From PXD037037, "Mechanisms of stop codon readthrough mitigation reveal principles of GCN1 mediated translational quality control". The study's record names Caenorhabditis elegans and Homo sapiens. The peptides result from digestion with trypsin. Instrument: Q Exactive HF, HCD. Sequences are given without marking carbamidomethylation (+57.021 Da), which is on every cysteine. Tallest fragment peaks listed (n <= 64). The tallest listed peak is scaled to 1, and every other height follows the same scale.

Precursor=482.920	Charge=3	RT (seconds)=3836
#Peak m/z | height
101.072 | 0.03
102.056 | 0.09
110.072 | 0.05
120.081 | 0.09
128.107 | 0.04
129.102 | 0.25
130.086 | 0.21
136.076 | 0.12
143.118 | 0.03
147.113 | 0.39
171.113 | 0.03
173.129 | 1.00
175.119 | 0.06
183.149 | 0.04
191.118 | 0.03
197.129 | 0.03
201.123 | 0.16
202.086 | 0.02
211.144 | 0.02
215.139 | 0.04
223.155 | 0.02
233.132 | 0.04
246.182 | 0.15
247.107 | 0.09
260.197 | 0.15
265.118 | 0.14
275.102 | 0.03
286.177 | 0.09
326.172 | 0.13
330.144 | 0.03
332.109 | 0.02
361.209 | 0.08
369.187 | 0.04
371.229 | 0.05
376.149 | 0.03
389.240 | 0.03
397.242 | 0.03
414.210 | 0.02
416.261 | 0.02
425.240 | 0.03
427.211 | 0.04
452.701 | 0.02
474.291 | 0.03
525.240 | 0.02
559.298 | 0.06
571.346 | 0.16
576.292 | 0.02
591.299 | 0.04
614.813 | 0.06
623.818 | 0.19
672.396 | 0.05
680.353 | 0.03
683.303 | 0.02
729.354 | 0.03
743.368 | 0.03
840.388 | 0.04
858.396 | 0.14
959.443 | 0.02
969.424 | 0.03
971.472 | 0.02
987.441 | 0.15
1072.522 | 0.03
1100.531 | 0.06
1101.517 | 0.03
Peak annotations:
  147.11 y1 +K
  260.20 y2 +L
  389.24 y3 +E
  591.30 y5 +SD
  559.30 y9++
  623.82 y10++ +E
  680.35 y11++ +L
  201.12 b2 +SL
  743.37 b6
  129.10 y1-H2O
  130.09 y1-NH3
  371.23 y3-H2O
  614.81 y10-H2O++
  173.13 a2
  332.11 internal SDE
  414.21 internal EQR
  101.07 imm Q
  102.06 imm E
Likeliest peptide: SLEQRELSDELK [secure]
Mods: none; Formula: C60H103N17O24; Monoisotopic mass: 1445.7362 Da; Share of listed intensity explained: 53%; Cleavages seen: 8 of 11; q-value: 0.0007; Order not shown by the fragments: Q4-E6, S8-D9